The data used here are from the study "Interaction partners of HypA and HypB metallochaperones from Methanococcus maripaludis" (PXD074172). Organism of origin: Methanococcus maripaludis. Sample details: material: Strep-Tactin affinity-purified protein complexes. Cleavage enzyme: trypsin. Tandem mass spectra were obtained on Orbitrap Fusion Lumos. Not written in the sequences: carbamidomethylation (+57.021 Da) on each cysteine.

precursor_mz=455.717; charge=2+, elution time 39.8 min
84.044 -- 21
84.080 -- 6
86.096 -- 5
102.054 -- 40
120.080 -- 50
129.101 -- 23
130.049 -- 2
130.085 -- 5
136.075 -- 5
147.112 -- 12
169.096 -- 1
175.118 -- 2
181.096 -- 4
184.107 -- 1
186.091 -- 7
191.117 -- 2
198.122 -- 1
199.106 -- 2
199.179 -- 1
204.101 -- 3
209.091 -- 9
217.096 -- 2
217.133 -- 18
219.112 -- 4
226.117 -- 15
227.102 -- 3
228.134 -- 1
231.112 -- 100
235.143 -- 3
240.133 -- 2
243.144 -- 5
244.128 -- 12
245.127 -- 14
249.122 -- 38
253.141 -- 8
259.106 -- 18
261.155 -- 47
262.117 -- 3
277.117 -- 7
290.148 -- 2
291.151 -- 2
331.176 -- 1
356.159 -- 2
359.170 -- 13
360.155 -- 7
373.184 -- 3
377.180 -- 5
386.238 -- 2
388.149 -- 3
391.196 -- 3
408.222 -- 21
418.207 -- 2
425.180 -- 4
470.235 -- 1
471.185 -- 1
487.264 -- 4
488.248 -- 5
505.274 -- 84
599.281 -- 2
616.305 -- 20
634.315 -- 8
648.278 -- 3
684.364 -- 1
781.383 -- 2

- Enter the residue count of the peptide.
  The peptide has 7 residues.

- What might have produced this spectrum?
  - EFEPFNK: confident, 99%

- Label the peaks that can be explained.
  505.274 -> y4; 120.080 -> imm F; 261.155 -> y2; 102.054 -> a1; 249.122 -> a2; 129.101 -> y1-H2O; 84.044 -> imm E-H2O; 408.222 -> y3; 616.305 -> y5-H2O; 259.106 -> b2-H2O; 217.133 -> internal PF-CO; 245.127 -> internal PF; 359.170 -> internal PFN; 147.112 -> y1; 244.128 -> y2-NH3; 209.091 -> internal EP-H2O; 253.141 -> y4(2+); 634.315 -> y5; 277.117 -> b2; 84.080 -> imm K-NH3; 130.085 -> y1-NH3; 243.144 -> y2-H2O; 488.248 -> y4-NH3; 487.264 -> y4-H2O; 262.117 -> internal FN; 227.102 -> internal EP; 391.196 -> y6(2+); 388.149 -> b3-H2O; 199.106 -> internal EP-CO; 781.383 -> y6

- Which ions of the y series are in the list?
  y1, y2, y3, y4, y5 and y6.

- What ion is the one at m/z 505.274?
  The ion y4 accounts for m/z 505.274: the last 4 residues (PFNK), charge 1+.

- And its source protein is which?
  Ribonucleoside-triphosphate reductase (nrdD, A0A2L1CA64), residues 100 to 106 (shared; other genes: 8).

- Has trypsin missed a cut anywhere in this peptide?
  None present.